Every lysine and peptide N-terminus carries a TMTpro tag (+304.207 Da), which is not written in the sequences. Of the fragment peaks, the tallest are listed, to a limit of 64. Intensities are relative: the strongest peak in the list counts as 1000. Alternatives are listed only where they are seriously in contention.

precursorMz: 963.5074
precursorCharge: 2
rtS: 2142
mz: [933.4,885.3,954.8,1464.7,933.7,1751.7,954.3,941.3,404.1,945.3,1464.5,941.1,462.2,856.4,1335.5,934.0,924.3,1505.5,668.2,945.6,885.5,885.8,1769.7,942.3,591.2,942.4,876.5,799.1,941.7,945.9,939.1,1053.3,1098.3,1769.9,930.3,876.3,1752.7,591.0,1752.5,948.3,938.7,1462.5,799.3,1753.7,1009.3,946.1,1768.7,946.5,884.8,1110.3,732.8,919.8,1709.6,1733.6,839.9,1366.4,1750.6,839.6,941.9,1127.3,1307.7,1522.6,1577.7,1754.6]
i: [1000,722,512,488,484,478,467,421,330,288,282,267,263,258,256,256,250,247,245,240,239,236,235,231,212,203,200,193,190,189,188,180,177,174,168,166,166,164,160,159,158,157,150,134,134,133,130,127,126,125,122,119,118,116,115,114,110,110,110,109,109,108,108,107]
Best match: VYTMGPPREELSSR
Assignment confidence: very high, 99%
Molecular formula: C77[13C]7H137N21[15N]2O26S
Calculated monoisotopic mass: 1925.0001 Da
Precursor mass error: +0.1 ppm
Share of listed intensity explained: 29%
Cleavages seen: 9 of 13
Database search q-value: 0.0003
Neutral mass: 1925.000 Da
Annotated peaks: 404.1 = b1; 462.2 = y4; 591.2 = y5; 668.2 = b3; 799.1 = b4; 856.4 = b5; 876.5 = y7; 954.8 = p-H2O^2+; 1127.3 = y10; 1335.5 = b9; 1464.7 = b10; 1505.5 = y13-NH3; 1522.6 = y13; 1577.7 = b11; 1751.7 = b13; 1752.5 = b13 iso1

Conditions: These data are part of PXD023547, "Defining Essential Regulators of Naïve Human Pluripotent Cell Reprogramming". The sample under study is from Homo sapiens. The sample: material: pluripotent stem cell chromatin; extract: anti-PCGF3+5 chromatin immunoprecipitation (RIME). Proteins were proteolysed with trypsin. Instrument = Orbitrap Fusion Lumos; fragmentation = CID. Fragments were measured at unit resolution, so match them within 0.5 m/z.